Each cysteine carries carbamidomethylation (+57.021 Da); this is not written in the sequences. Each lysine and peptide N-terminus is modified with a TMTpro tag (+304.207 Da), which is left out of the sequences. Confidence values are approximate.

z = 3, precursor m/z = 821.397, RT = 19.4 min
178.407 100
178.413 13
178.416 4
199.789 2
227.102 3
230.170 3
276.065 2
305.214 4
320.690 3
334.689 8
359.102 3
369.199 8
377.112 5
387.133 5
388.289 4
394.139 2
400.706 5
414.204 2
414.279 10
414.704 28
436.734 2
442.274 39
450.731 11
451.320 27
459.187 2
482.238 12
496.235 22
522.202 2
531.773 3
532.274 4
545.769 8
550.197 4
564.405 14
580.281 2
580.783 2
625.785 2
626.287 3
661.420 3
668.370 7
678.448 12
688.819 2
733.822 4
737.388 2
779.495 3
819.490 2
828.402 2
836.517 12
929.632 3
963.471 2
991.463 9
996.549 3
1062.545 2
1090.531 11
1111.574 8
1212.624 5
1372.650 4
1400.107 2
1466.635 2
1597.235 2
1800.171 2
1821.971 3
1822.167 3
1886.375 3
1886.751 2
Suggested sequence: HPECYVCTDCGTNLK
P(correct): 99%
Modified residues: only the fixed ones
Share of listed intensity explained: 56%
Bonds covered: 13 of 14
From protein: PDZ and LIM domain protein 1 (PDLIM1, O00151)
Position in protein: 280-294
Taxon: Homo sapiens
Observed mass: 2461.169 Da
Order taken from the database: P2-E3
Fragment annotation: 227.102 is internal-PE, 276.065 is internal-DC, 305.214 is cleaved tag, 334.689 is b3++, 359.102 is internal-CTD-H2O, 377.112 is internal-CTD, 387.133 is internal-PEC, 414.279 is a1, 414.704 is b4++, 442.274 is b1, 451.320 is y1, 496.235 is b5++, 545.769 is b6++, 550.197 is internal-PECY, 564.405 is y2, 625.785 is b7++, 626.287 is b7++ isotope, 661.420 is y3-NH3, 668.370 is b3, 678.448 is y3, 733.822 is b9++, 779.495 is y4, 819.490 is y5-NH3, 828.402 is b4, 836.517 is y5, 963.471 is a5, 991.463 is b5, 996.549 is y6, 1090.531 is b6, 1111.574 is y7, 1212.624 is y8, 1372.650 is y9, 1466.635 is b9

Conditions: organism=Homo sapiens. The sample: strain: HCT116; material: cell lysate; extract: soluble fraction after 48-58 °C heat gradient; multiplexed treatments: water control, O-acetyl-ADP-ribose, ADP-ribose, nicotinamide, NAD, AMP (1 mM each). The proteins had been digested by trypsin. Measured on Orbitrap Fusion Lumos (HCD).